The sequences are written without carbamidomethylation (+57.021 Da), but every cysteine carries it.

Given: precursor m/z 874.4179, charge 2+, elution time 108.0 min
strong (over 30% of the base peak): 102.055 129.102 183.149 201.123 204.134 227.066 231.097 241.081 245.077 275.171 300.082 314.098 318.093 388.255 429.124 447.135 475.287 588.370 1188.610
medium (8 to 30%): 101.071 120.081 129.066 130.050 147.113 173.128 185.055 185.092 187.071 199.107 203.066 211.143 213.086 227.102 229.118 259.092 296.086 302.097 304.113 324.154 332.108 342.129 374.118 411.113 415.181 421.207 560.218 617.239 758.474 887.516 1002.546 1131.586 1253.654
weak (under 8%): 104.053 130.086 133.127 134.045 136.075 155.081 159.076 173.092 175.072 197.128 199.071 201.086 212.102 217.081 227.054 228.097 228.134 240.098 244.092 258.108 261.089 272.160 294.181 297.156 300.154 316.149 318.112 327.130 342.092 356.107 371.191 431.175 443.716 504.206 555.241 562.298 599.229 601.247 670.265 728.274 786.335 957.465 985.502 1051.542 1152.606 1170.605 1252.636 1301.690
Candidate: [+42.0106]-SDSDLGEDEGLLSLAGK
Estimated probability: 0.99
Modifications: acetylation on the N-terminus
Molecular formula: C72H118N18O32
Monoisotopic mass: 1746.8160 Da
Precursor error: +3.0 ppm
Neutral mass: 1746.821 Da
Fragment matches: {"147.113": "y1", "204.134": "y2", "275.171": "y3", "388.255": "y4", "475.287": "y5", "588.370": "y6", "758.474": "y8", "887.516": "y9", "1002.546": "y10", "1131.586": "y11", "1188.610": "y12", "1301.690": "y13", "130.050": "b1", "245.077": "b2", "332.108": "b3", "447.135": "b4", "560.218": "b5", "617.239": "b6", "129.102": "y1-H2O", "130.086": "y1-NH3", "1170.605": "y12-H2O", "227.066": "b2-H2O", "314.098": "b3-H2O", "429.124": "b4-H2O", "599.229": "b6-H2O", "728.274": "b7-H2O", "102.055": "a1", "217.081": "a2", "304.113": "a3", "101.071": "AG-CO internal", "129.066": "AG internal", "159.076": "GE-CO internal", "173.128": "LS-CO internal", "175.072": "DS-CO internal", "185.055": "DS-H2O internal", "187.071": "GE internal", "201.123": "LS internal", "203.066": "DS internal", "229.118": "DL internal", "272.160": "SLA internal", "300.082": "DSD-H2O internal", "300.154": "LGE internal", "302.097": "GED internal", "316.149": "SDL internal", "318.093": "DSD internal", "356.107": "EDE-H2O internal", "374.118": "EDE internal", "415.181": "DLGE internal", "431.175": "DSDL internal"}

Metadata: In terms of species, the sample is from Homo sapiens. The sample: material: T lymphocyte nuclei; extract: TiO2 phosphopeptide enrichment; silac mix: resting vs IL-2 stimulated 5 min. Cleaved with trypsin. Tandem mass spectra were obtained by HCD.